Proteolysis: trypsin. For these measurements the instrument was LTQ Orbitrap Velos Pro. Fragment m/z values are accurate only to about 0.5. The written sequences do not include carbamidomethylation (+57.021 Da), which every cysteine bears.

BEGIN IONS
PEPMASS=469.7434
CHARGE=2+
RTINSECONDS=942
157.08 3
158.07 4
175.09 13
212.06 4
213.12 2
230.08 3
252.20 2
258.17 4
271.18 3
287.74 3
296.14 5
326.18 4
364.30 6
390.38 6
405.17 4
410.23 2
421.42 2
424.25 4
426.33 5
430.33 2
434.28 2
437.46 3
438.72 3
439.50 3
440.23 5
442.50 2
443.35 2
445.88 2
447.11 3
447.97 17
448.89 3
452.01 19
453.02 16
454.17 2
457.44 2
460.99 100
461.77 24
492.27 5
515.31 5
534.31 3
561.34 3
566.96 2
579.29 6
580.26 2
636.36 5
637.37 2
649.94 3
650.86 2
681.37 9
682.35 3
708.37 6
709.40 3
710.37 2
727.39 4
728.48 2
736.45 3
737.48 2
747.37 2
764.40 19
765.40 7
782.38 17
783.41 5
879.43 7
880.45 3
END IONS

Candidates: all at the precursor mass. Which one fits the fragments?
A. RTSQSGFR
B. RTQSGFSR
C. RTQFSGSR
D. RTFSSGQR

D

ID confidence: secure, 99%
Assigned peaks:
| m/z | ion |
|---|---|
| 157.08 | y1-H2O |
| 158.07 | y1-NH3 |
| 175.09 | y1 |
| 230.08 | a2 |
| 258.17 | b2 |
| 405.17 | b3 |
| 460.99 | precursor-H2O^2+ |
| 492.27 | b4 |
| 534.31 | y5 |
| 561.34 | b5-H2O |
| 579.29 | b5 |
| 580.26 | b5 isotope |
| 636.36 | b6 |
| 637.37 | b6 isotope |
| 681.37 | y6 |
| 682.35 | y6 isotope |
| 747.37 | b7-NH3 |
| 764.40 | b7 |
| 782.38 | y7 |
| 783.41 | y7 isotope |